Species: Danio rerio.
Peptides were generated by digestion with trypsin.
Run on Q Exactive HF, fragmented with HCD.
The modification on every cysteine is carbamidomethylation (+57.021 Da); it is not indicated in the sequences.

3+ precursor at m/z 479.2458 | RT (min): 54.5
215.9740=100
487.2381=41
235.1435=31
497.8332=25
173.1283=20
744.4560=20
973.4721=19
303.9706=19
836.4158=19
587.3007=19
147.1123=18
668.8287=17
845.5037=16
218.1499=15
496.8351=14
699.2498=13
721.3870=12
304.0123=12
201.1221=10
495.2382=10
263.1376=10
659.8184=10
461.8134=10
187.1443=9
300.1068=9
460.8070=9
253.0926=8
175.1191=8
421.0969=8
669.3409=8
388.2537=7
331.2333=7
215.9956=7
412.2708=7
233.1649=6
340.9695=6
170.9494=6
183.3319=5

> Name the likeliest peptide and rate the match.
- VYTVHDGFEGLAK (prob. 99%)

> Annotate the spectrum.
147.11,y1
201.12,y2-NH3
218.15,y2
235.14,a2
263.14,b2
331.23,y3
388.25,y4
487.24,y9++
587.30,y11++
659.82,y12-H2O++
668.83,y12++
721.39,y7
836.42,y8
973.47,y9

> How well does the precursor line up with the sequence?
m/z calculated: 479.2454. Resulting error: +0.9 ppm.

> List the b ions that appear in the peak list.
b2.

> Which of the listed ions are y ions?
y1, y2, y3, y4, y7, y8, y9, y11 and y12.

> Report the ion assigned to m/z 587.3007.
Identity of m/z 587.3007: y11++ - the last 11 residues (TVHDGFEGLAK), charge 2+.